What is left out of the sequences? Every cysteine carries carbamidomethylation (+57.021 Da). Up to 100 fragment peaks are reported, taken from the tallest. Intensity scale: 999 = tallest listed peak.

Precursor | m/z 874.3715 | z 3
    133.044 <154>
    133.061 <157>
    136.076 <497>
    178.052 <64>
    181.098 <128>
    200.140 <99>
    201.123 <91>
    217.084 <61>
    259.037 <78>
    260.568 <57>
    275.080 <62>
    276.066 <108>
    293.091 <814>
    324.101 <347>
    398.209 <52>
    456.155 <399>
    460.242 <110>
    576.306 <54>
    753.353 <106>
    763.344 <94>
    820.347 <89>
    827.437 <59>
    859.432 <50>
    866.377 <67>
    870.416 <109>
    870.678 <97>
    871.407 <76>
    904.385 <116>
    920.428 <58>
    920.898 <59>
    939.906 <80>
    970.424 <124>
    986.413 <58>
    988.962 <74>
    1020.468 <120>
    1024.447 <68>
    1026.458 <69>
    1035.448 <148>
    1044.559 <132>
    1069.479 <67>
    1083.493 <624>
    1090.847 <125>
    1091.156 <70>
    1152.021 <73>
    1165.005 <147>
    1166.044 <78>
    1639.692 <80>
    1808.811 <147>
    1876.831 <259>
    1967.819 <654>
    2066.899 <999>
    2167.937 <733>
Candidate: DLPIHACSYCGIHDPACVVYCN (probable, 90%)
Elemental formula: C111H165N31O35S4 | Theoretical neutral mass: 2620.0967 Da | Error: -1.5 ppm | Bond coverage: 8 of 21 | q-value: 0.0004 | Source protein: Regulator of nonsense transcripts 1 (UPF1, Q92900) | Location: 117-138 | Taxon: Homo sapiens | Termini: one end was not made by the enzyme | Order taken from the database: D1-H5, A6-D14, P15-A16
Peak labels:
2066.90: b18
293.09: y2
1967.82: b17
1083.49: b19 2+
136.08: imm. Y
456.16: y3
324.10: internal YC
133.06: y1
133.04: imm. C(cam)
1165.01: b20 2+
904.39: b16 2+
276.07: y2-NH3
201.12: a2
820.35: b14 2+
1639.69: b14
275.08: y2-H2O
576.31: b5

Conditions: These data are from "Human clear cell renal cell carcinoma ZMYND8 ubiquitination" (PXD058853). Sample species: Homo sapiens. Sample details: strain: HEK293T; material: cell lysate immunoprecipitate; genotype: overexpression of tagged ZMYND8, ubiquitin and SPOP. The enzyme used for digestion was trypsin. Data acquired on LTQ Orbitrap Elite. The peak lists were processed by MaxQuant, which moves fragments of known charge to their 1+ m/z.